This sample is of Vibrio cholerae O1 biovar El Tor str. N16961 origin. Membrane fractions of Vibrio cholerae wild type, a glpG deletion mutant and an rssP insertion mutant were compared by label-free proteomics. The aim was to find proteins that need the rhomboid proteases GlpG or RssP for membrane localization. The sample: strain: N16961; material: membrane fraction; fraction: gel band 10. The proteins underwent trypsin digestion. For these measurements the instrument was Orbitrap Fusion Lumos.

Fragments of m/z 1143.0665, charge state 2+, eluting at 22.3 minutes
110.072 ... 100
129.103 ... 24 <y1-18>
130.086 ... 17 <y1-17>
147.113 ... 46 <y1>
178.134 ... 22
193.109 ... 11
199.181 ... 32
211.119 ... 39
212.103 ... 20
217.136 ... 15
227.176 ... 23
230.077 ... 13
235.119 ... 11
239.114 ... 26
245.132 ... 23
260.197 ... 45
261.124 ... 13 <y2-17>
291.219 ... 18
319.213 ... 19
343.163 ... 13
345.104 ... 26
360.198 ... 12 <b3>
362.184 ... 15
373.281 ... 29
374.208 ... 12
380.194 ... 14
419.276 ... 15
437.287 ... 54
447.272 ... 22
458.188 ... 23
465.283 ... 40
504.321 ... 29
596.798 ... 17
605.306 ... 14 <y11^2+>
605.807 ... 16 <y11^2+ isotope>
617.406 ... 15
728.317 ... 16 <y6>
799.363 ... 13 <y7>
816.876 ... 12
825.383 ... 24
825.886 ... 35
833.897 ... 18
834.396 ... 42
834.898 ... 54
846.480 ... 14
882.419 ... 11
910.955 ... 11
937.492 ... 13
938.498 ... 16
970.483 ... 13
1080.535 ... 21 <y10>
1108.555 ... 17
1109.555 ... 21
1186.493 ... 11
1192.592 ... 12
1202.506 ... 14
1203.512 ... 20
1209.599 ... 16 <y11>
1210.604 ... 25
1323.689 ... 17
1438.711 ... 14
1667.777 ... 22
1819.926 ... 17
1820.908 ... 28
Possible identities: {"VPYIAQVM(+15.99)GTEPAIAATDYMK": "90%"}
Mods: oxidation on M8
Chemical formula: C102H161N23O32S2
Calculated mass: 2284.1119 Da
Backbone bonds with an ion: 6 of 20
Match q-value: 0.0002
Order not shown by the fragments: V1-Y3, I4-T10, P12-I14, A16-M20
Apparently also in the isolation window: IITHPNFNGNTLDNDIMLIK, charge 2, m/z 1142.10; its peaks: 227.176 b2; 260.197 y2; 373.281 y3; 465.283 b4; 504.321 y4; 617.406 y5; 846.480 y7; 937.492 b8; 1108.555 b10